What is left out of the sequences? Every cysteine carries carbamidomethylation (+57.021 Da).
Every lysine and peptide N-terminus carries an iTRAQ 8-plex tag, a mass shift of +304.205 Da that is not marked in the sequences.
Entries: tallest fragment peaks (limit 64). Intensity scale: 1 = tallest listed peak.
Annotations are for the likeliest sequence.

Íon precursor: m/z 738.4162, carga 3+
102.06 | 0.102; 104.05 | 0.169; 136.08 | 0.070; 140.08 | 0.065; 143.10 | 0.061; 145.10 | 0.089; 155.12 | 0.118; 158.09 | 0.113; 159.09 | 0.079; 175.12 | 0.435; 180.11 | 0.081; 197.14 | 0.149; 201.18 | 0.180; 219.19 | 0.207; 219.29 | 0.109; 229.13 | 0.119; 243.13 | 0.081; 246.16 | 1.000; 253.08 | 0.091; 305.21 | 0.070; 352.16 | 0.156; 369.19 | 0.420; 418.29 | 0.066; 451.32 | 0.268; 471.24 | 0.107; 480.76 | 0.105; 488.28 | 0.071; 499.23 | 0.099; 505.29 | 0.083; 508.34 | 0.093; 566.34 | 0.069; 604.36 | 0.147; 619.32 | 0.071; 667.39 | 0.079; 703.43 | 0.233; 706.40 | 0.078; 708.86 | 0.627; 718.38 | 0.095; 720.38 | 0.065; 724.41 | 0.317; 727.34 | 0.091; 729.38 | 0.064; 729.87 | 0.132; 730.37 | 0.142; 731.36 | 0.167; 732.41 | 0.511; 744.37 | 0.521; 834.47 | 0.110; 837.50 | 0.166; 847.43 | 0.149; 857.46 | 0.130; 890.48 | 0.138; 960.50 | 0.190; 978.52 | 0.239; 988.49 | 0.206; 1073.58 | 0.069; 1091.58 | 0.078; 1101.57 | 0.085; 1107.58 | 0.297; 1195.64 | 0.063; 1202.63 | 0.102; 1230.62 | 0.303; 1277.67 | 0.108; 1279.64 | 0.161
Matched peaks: y1 +K 451.32 | y2 +D 566.34 | y3 +T 667.39 | y4 +G 724.41 | y5 +L 837.50 | b2 +AE 505.29 | b3 +V 604.36 | b4 +V 703.43 | b5 +M 834.47 | b7 +SG 978.52 | b10 +LEG 1277.67 | y4-H2O 706.40 | b7-H2O 960.50 | b9-H2O 1202.63 | p-H2O^3 732.41 | imm E 102.06 | imm M 104.05 | tag ion 305.21
ID: AEVVMSGLEGVLGTDK
Match confidence: 99%
Close rivals: none
Modifications: only the fixed ones; Molecular formula: C82[13C]14H165N23[15N]2O31S; Theoretical neutral mass: 2212.2234 Da; Precursor error: +1.5 ppm; Share of listed intensity explained: 28%; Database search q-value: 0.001; Species: Penaeus vannamei; Neutral mass: 2212.227 Da; Stretches of unproven order: A1-E2, S6-G7, L8-G10

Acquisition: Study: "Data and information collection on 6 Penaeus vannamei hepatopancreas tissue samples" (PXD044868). Source species: Penaeus vannamei. Recorded for this sample: material: hepatopancreas; treatment: white spot syndrome virus infection; time: 12 h post infection. Digestion: trypsin. The data come from Q Exactive HF.